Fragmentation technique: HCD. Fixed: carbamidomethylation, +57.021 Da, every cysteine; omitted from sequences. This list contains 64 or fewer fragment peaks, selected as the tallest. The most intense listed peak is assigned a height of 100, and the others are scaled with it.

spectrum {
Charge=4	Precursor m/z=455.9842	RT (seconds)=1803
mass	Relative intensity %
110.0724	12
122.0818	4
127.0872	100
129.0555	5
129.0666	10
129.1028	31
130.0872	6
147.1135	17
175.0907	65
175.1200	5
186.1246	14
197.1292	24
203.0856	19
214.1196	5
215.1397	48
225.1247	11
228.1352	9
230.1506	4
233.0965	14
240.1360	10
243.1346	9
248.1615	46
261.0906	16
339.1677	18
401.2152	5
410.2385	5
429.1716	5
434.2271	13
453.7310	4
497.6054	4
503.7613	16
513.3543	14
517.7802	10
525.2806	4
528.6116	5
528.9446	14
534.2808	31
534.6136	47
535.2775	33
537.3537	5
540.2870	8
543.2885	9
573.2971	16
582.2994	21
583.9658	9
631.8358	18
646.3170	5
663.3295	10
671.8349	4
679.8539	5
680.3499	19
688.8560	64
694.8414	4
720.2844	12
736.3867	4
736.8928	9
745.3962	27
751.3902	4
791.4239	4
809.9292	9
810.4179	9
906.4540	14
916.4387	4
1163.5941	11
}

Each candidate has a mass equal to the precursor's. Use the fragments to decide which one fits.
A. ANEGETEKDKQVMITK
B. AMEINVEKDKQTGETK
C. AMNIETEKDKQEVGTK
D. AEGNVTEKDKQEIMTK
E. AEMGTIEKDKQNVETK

Answer: B

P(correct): 0.99
Peak assignments:
175.0907	a2
688.8560	y12++
215.1397	int. EI-CO
248.1615	y2
535.2775	y5
129.1028	y1-H2O
745.3962	y13++
582.2994	y10++
680.3499	y12-NH3++
203.0856	b2
631.8358	y11++
147.1135	y1
261.0906	int. ME
573.2971	y10-H2O++
233.0965	int. ME-CO
186.1246	int. NV-CO
906.4540	y8
434.2271	y4
225.1247	int. EI-H2O
1163.5941	y10
663.3295	y6
517.7802	y9++
243.1346	int. EI
736.8928	y13-NH3++
583.9658	y15+++
228.1352	int. IN
809.9292	y14++
540.2870	y14+++
130.0872	y1-NH3
214.1196	int. NV
679.8539	y12-H2O++
453.7310	y8++
791.4239	y7
230.1506	y2-H2O
736.3867	y13-H2O++